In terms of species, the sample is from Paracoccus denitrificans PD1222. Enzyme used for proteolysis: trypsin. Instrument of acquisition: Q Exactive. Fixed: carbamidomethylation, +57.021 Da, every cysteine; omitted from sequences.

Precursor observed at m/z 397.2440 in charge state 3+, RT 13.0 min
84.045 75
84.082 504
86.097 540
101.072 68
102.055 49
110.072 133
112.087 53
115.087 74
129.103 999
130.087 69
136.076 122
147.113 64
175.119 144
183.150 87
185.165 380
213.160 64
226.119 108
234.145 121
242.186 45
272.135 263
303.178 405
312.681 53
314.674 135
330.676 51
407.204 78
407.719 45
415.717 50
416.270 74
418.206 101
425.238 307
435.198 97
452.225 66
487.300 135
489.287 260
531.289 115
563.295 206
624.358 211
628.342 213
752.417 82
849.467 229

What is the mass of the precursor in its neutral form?
The value is 1188.710 Da, the product of (m/z − 1.00728) and 3.

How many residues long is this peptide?
A total of 10 residues.

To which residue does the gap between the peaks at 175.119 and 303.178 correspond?
The gap is 128.059, which matches glutamine (Q), residue mass 128.059.

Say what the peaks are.
immonium Q-NH3 at 84.045, immonium K-NH3 at 84.082, immonium L/I at 86.097, immonium Q at 101.072, immonium H at 110.072, immonium R-NH3 at 112.087, y(1) at 175.119, a(2) at 185.165, b(2) at 213.160, int PQ at 226.119, int IK at 242.186, y(2) at 303.178, y(5)(2+) at 312.681, y(7)(2+) at 425.238, y(4) at 487.300, y(8)(2+) at 489.287, y(5) at 624.358, y(6) at 752.417, y(7) at 849.467

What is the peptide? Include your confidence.
VIKPQHALQR
Confidence: very high
Also possible: nothing close
Probably mixed in: RDYKPLDQR [z=3] - b(2) at 272.135, y(3) at 418.206, b(3) at 435.198, y(4) at 531.289, b(4) at 563.295, y(5) at 628.342